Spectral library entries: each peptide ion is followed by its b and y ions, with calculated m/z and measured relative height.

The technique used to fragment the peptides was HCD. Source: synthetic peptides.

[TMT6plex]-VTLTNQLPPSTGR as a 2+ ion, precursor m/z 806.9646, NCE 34
  mz[614.326]=100 "y6"
  mz[886.520]=63 "b6"
  mz[329.239]=55 "b1"
  mz[999.604]=54 "b7"
  mz[1284.691]=51 "y12"
  mz[430.286]=34 "b2"
  mz[543.370]=25 "b3"
  mz[1070.559]=21 "y10"
  mz[1183.643]=18 "y11"
  mz[644.418]=17 "b4"
  mz[727.410]=15 "y7"
  mz[758.461]=15 "b5"
  mz[969.511]=15 "y9"
  mz[175.119]=13 "y1"
  mz[517.273]=12 "y5"
  mz[855.468]=9 "y8"
  mz[232.140]=6 "y2"
  mz[333.188]=4 "y3"
  mz[420.220]=3 "y4"

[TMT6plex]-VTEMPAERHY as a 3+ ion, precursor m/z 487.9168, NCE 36
  mz[559.329]=100 "b3"
  mz[772.374]=62 "y6"
  mz[675.321]=32 "y5"
  mz[430.286]=22 "b2"
  mz[690.369]=17 "b4"
  mz[329.239]=14 "b1"
  mz[604.284]=13 "y4"
  mz[182.081]=12 "y1"
  mz[386.690]=10 "y6(2+)"
  mz[319.140]=8 "y2"
  mz[475.241]=6 "y3"
  mz[572.305]=5 "b8(2+)"
  mz[903.414]=2 "y7"
  mz[987.502]=2 "b7"

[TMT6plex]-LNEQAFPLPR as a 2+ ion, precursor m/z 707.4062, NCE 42
  mz[785.435]=100 "b5"
  mz[272.172]=95 "y2"
  mz[714.398]=79 "b4"
  mz[343.254]=72 "b1"
  mz[482.309]=67 "y4"
  mz[175.119]=62 "y1"
  mz[586.340]=51 "b3"
  mz[932.504]=51 "b6"
  mz[457.297]=49 "b2"
  mz[828.473]=23 "y7"
  mz[1071.558]=23 "y9"
  mz[629.377]=18 "y5"
  mz[700.414]=15 "y6"
  mz[957.515]=8 "y8"
  mz[385.256]=5 "y3"
  mz[1029.557]=3 "b7"
  mz[1142.641]=3 "b8"

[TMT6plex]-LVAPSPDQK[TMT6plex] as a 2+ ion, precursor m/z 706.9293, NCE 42
  mz[343.254]=100 "b1"
  mz[442.323]=76 "b2"
  mz[504.334]=58 "y2"
  mz[513.360]=42 "b3"
  mz[716.414]=34 "y4"
  mz[900.499]=27 "y6"
  mz[376.276]=23 "y1"
  mz[971.536]=10 "y7"
  mz[803.446]=9 "y5"
  mz[697.445]=6 "b5"
  mz[358.711]=5 "y4(2+)"
  mz[619.361]=4 "y3"
  mz[909.524]=4 "b7"
  mz[1070.604]=3 "y8"
  mz[610.413]=2 "b4"
  mz[402.227]=1 "y5(2+)"

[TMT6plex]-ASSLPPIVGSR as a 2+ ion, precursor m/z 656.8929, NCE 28
  mz[588.355]=100 "b4"
  mz[725.430]=74 "y7"
  mz[301.207]=38 "b1"
  mz[475.271]=28 "b3"
  mz[175.119]=24 "y1"
  mz[1012.579]=21 "y10"
  mz[388.239]=19 "b2"
  mz[895.545]=18 "b7"
  mz[628.378]=11 "y6"
  mz[838.515]=11 "y8"
  mz[925.547]=11 "y9"
  mz[994.613]=11 "b8"
  mz[319.172]=7 "y3"
  mz[685.408]=6 "b5"
  mz[1138.667]=6 "b10"
  mz[418.241]=5 "y4"
  mz[1051.635]=3 "b9"

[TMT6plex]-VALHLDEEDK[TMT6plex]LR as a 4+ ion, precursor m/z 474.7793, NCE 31
  mz[623.846]=100 "y8(2+)"
  mz[567.304]=76 "y7(2+)"
  mz[513.360]=75 "b3"
  mz[325.713]=37 "b4(2+)"
  mz[400.276]=25 "b2"
  mz[509.790]=25 "y6(2+)"
  mz[461.919]=22 "y9(3+)"
  mz[323.234]=17 "y3(2+)"
  mz[692.375]=10 "y9(2+)"
  mz[439.768]=9 "b6(2+)"
  mz[650.419]=9 "b4"
  mz[175.119]=7 "y1"
  mz[536.971]=7 "b10(3+)"
  mz[380.748]=5 "y4(2+)"
  mz[382.255]=5 "b5(2+)"
  mz[445.269]=5 "y5(2+)"
  mz[626.325]=5 "b9(2+)"
  mz[329.239]=4 "b1"
  mz[504.290]=4 "b7(2+)"
  mz[574.666]=3 "b11(3+)"
  mz[568.811]=2 "b8(2+)"
  mz[784.436]=1 "y11(2+)"

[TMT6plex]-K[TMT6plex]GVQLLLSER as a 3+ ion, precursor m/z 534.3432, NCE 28
  mz[175.119]=100 "y1"
  mz[549.376]=99 "b6(2+)"
  mz[713.955]=87 "b9(2+)"
  mz[605.918]=82 "b7(2+)"
  mz[492.834]=62 "b5(2+)"
  mz[372.263]=50 "b3(2+)"
  mz[436.292]=47 "b4(2+)"
  mz[649.434]=40 "b8(2+)"
  mz[617.362]=20 "y5"
  mz[504.278]=18 "y4"
  mz[730.446]=17 "y6"
  mz[858.504]=17 "y7"
  mz[294.218]=16 "b1(2+)"
  mz[391.194]=10 "y3"
  mz[1014.594]=8 "y9"
  mz[322.728]=7 "b2(2+)"

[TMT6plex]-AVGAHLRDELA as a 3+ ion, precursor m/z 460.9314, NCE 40
  mz[457.297]=100 "b3"
  mz[528.334]=98 "b4"
  mz[525.306]=74 "b8(2+)"
  mz[589.828]=42 "b9(2+)"
  mz[301.207]=38 "b1"
  mz[333.200]=34 "b5(2+)"
  mz[716.394]=31 "y6"
  mz[400.276]=28 "b2"
  mz[603.310]=12 "y5"
  mz[467.793]=10 "b7(2+)"
  mz[665.393]=10 "b5"
  mz[203.139]=5 "y2"
  mz[853.453]=5 "y7"
  mz[389.742]=4 "b6(2+)"
  mz[427.230]=3 "y7(2+)"
  mz[981.511]=3 "y9"
  mz[646.370]=2 "b10(2+)"
  mz[924.490]=2 "y8"

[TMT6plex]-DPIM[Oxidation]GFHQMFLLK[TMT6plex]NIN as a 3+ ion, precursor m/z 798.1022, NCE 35
  mz[345.197]=100 "b1"
  mz[586.292]=85 "b8(2+)"
  mz[522.263]=47 "b7(2+)"
  mz[906.459]=42 "b6"
  mz[717.446]=41 "y4"
  mz[830.530]=36 "y5"
  mz[651.812]=32 "b9(2+)"
  mz[759.391]=31 "b5"
  mz[555.334]=30 "b3"
  mz[1090.682]=29 "y7"
  mz[943.614]=23 "y6"
  mz[1221.723]=22 "y8"
  mz[725.346]=19 "b10(2+)"
  mz[702.369]=11 "b4"
  mz[442.250]=10 "b2"
  mz[1349.781]=9 "y9"
  mz[472.311]=8 "y6(2+)"
  mz[133.061]=6 "y1"
  mz[1043.518]=6 "b7"
  mz[743.924]=4 "y10(2+)"
  mz[246.145]=3 "y2"
  mz[781.888]=3 "b11(2+)"

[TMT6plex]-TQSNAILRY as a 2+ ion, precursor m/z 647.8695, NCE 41
  mz[731.389]=100 "b5"
  mz[660.351]=67 "b4"
  mz[844.473]=36 "b6"
  mz[459.276]=18 "b2"
  mz[546.308]=15 "b3"
  mz[964.521]=14 "y8"
  mz[331.218]=13 "b1"
  mz[957.557]=13 "b7"
  mz[836.462]=12 "y7"
  mz[557.333]=8 "b8(2+)"
  mz[338.182]=7 "y2"
  mz[749.430]=7 "y6"
  mz[451.266]=6 "y3"
  mz[635.388]=6 "y5"
  mz[564.350]=3 "y4"
  mz[182.081]=2 "y1"

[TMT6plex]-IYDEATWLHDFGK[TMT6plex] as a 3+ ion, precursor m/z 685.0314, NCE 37
  mz[695.393]=100 "y4"
  mz[580.366]=94 "y3"
  mz[922.472]=85 "b6"
  mz[832.451]=59 "y5"
  mz[416.729]=52 "y5(2+)"
  mz[433.297]=43 "y2"
  mz[821.424]=43 "b5"
  mz[621.345]=34 "b3"
  mz[750.387]=34 "b4"
  mz[376.276]=32 "y1"
  mz[1108.551]=25 "b7"
  mz[343.254]=21 "b1"
  mz[1221.635]=21 "b8"
  mz[945.536]=16 "y6"
  mz[737.364]=10 "b10(2+)"
  mz[506.318]=6 "b2"
  mz[473.271]=4 "y6(2+)"
  mz[566.311]=3 "y7(2+)"

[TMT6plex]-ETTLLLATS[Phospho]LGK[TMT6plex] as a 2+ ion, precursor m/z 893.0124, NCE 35
  mz[787.476]=100 "b5"
  mz[900.560]=70 "b6"
  mz[674.392]=67 "b4"
  mz[376.276]=52 "y1"
  mz[546.381]=45 "y3"
  mz[433.297]=41 "y2"
  mz[971.597]=38 "b7"
  mz[561.308]=37 "b3"
  mz[359.213]=33 "b1"
  mz[460.260]=21 "b2"
  mz[1072.645]=7 "b8"
  mz[885.464]=4 "y6"